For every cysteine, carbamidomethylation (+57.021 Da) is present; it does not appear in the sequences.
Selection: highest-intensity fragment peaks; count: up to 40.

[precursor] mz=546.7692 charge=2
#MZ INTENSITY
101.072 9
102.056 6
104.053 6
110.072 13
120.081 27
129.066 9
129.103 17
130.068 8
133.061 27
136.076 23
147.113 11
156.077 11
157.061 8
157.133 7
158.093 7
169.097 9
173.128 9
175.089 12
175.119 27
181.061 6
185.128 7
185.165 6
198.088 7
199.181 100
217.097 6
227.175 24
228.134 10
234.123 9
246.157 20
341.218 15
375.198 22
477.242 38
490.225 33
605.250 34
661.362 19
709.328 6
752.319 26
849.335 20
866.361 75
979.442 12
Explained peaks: 175.119 (y1 +R), 246.157 (y2 +A), 375.198 (y3 +E), 490.225 (y4 +D), 605.250 (y5 +N[+0.9840]), 752.319 (y6 +F), 866.361 (y7 +N), 979.442 (y8 +I), 227.175 (b2 +II), 341.218 (b3 +N), 158.093 (y1-NH3), 849.335 (y7-NH3), 199.181 (a2), 228.134 (int IN), 102.056 (imm E), 120.081 (imm F)
ID: IINFN[+0.9840]DEAR, 0.99
Monoisotopic mass: 1091.5247 Da
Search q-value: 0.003
Precursor neutral mass: 1091.524 Da
Residues whose order the peaks leave open: none

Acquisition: Proteolysis: trypsin. Peptides were fragmented with HCD and the spectra were recorded on Q Exactive HF.